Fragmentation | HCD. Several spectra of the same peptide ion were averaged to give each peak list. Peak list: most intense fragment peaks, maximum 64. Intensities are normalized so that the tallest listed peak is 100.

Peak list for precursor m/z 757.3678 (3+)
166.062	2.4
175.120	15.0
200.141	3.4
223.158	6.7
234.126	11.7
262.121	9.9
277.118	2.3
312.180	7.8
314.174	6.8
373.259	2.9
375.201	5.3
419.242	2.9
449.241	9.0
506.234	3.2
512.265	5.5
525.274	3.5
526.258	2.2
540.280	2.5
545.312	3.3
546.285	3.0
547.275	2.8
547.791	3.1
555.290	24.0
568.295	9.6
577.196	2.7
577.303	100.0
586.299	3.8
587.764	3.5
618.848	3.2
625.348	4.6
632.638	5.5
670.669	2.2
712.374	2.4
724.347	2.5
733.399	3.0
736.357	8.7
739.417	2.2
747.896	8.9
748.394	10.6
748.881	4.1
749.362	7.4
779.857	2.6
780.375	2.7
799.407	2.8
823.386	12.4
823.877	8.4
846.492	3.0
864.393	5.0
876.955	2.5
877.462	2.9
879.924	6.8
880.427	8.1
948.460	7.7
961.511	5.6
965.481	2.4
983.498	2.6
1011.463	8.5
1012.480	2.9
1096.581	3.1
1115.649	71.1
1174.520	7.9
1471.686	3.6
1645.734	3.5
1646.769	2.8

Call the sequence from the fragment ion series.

The neutral mass is 2269.082 Da for the 3+ precursor at m/z 757.3678.

y ions, from the C-terminus, starting at water plus a proton (19.018):
y1 175.120: +156.102 = R
y2 312.180: +137.060 = H
y3 449.241: +137.061 = H
y4 586.299: +137.058 = H
y5 749.362: +163.063 = Y
y6 864.393: +115.031 = D
y7 1011.463: +147.070 = F
y8 1174.520: +163.057 = Y
y? 1471.686: +297.166 = a gap (residues unknown)
y? 1645.734: +174.048 = perhaps A + C, or S + S (order unknown)
Remaining mass between the last y ion and MH+: 624.35 = a gap (residues unknown)

b series, reading in from the N-terminus, initial value a proton (1.007):
b2 262.121: +261.114 = perhaps F + N (order unknown)
b3 375.201: +113.080 = L/I
b4 512.265: +137.064 = H
b5 625.348: +113.083 = L/I
b6 712.374: +87.026 = S
b7 799.407: +87.033 = S
b9 983.498: +184.091 = perhaps P + S (order unknown)
b10 1096.581: +113.083 = L/I

Reading, N- to C-terminus: (261.114 Da)LHLSS(184.091 Da)LYFDYHHHR (unresolved stretches are given as masses). L stands for leucine or isoleucine, which have the same mass.

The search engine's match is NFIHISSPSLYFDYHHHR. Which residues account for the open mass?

NF weighs 261.111, for the gap of 261.114.
PS weighs 184.085, for the gap of 184.091.
Whole peptide: calculated 2269.082 Da, measured 2269.082.

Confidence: 99%
Peak assignments: 175.120 y1; 823.386 y13 2+; 234.126 a2; 262.121 b2; 568.295 y4-H2O; 449.241 y3; 736.357 y11 2+; 1011.463 y7; 823.877 y13 2+ 13C; 880.427 y14 2+ 13C; 1174.520 y8; 312.180 y2; 948.460 y15 2+; 749.362 y5; 879.924 y14 2+; 512.265 b4; 632.638 y15 3+; 375.201 b3; 864.393 y6; 625.348 b5; 586.299 y4; 1471.686 y11; 587.764 y8 2+; 1645.734 y13; 506.234 y7 2+; 1096.581 b10; 1012.480 y7 13C; 799.407 b7; 983.498 b9; 779.857 y12 2+; 540.280 b10-NH3 2+; 965.481 b9-H2O; 712.374 b6